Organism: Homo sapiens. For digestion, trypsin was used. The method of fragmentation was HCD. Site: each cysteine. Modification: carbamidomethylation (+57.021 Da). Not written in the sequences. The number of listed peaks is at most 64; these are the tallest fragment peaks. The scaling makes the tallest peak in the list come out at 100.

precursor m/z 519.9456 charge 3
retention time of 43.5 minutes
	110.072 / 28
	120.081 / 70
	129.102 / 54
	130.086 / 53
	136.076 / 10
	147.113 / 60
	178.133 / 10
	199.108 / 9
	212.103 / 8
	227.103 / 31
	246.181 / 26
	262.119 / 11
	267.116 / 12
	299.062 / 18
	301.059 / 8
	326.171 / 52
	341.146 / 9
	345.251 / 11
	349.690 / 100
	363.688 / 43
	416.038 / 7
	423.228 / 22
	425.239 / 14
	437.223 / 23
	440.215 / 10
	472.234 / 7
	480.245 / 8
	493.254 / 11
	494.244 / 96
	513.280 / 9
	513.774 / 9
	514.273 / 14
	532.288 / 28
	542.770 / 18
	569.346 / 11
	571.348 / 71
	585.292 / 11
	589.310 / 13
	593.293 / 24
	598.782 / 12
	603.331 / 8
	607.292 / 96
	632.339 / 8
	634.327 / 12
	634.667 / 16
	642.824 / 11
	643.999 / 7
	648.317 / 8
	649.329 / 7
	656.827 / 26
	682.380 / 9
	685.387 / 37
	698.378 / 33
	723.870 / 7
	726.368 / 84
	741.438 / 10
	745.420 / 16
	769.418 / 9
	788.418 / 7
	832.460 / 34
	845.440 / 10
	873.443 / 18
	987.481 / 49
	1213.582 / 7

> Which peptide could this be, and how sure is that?
LFRDGHFNPEVVK 99%

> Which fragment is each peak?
{"147.113": "y1", "246.181": "y2", "345.251": "y3", "571.348": "y5", "685.387": "y6", "832.460": "y7", "513.774": "y9++", "532.288": "b4", "589.310": "b5", "726.368": "b6", "363.688": "b6++", "873.443": "b7", "437.223": "b7++", "987.481": "b8", "494.244": "b8++", "542.770": "b9++", "1213.582": "b10", "607.292": "b10++", "656.827": "b11++", "129.102": "y1-H2O", "130.086": "y1-NH3", "598.782": "b10-NH3++", "648.317": "b11-NH3++", "698.378": "a6", "845.440": "a7", "514.273": "p-NH3+++", "199.108": "internal-PE-CO", "212.103": "internal-NP", "227.103": "internal-PE", "262.119": "internal-FN", "326.171": "internal-PEV", "341.146": "internal-NPE", "425.239": "internal-PEVV", "440.215": "internal-NPEV", "110.072": "immonium H", "120.081": "immonium F"}

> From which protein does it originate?
Nuclear factor related to kappa-B-binding protein (NFRKB, Q6P4R8), residues 110 to 122.